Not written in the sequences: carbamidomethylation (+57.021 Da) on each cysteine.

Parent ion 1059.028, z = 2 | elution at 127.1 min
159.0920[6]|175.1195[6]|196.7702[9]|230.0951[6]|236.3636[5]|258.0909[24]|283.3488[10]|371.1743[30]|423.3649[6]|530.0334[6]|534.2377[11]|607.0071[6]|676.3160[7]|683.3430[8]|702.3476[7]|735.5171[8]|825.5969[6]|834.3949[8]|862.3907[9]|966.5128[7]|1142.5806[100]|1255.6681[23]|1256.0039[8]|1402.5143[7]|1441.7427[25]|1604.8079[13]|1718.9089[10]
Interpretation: AAPCIYWLPLTEEQAAQR, probability 90%
Elemental formula: C95H145N25O28S
Monoisotopic mass: 2116.0412 Da
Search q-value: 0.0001
Species: Dicentrarchus labrax
Measured neutral mass: 2116.041 Da
Order not fixed by the main ion series: A1-I5, P9-E12, E13-Q17
Peaks accounted for:
175.12	y1
702.35	y6
1142.58	y10
1255.67	y11
1441.74	y12
1604.81	y13
676.32	b6
862.39	b7
834.39	a7
230.10	PC-CO internal
258.09	PC internal
371.17	PCI internal
534.24	PCIY internal
159.09	Imm-W

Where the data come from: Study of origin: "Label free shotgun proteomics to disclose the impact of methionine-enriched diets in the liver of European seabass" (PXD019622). The sample originates from Dicentrarchus labrax. The sample: material: liver; time: 85 days of feeding. Peptides were generated by digestion with trypsin. Run on Q Exactive.